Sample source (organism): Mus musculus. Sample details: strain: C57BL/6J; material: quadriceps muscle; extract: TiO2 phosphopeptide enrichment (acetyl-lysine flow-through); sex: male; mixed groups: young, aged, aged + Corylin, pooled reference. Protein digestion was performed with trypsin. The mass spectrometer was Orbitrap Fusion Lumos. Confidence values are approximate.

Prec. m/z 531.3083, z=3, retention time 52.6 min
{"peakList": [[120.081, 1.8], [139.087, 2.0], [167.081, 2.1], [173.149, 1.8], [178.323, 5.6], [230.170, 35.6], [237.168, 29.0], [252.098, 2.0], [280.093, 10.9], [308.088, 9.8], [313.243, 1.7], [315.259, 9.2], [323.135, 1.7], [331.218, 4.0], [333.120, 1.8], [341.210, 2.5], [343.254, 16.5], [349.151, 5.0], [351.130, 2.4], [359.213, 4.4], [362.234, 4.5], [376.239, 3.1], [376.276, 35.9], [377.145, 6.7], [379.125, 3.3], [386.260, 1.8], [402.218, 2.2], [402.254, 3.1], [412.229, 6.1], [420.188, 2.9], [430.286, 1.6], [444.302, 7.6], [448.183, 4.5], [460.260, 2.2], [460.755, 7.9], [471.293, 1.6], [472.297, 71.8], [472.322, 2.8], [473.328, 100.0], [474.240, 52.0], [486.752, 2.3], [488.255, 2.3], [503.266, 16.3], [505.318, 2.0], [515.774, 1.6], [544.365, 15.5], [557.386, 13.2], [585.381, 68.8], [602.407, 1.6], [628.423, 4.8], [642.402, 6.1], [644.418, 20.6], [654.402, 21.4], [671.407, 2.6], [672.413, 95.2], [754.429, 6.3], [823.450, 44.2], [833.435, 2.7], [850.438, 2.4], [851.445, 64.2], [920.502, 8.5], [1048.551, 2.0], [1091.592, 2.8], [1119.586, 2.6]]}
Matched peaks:
  331.218 y2 +RR
  444.302 y3 +I
  557.386 y4 +I
  672.413 y5 +D
  343.254 b1 +[TMT6plex]-L
  472.297 b2 +E
  920.502 b6
  460.755 b6++
  654.402 y5-H2O
  402.218 b5-H2O++
  315.259 a1
  230.170 tag ion
Possible peptides:
1. [TMT6plex]-LEDPHVDIIRR 0.95
PTMs: a TMT 6/10/11-plex tag on the N-terminus | Formula: C67[13C]4H119N20[15N]O20 | Calculated monoisotopic mass: 1590.9045 Da | Precursor mass error: -0.9 ppm | Protein: Transmembrane protein 43 (Tmem43, Q9DBS1) | Residues whose order the peaks leave open: D3-V6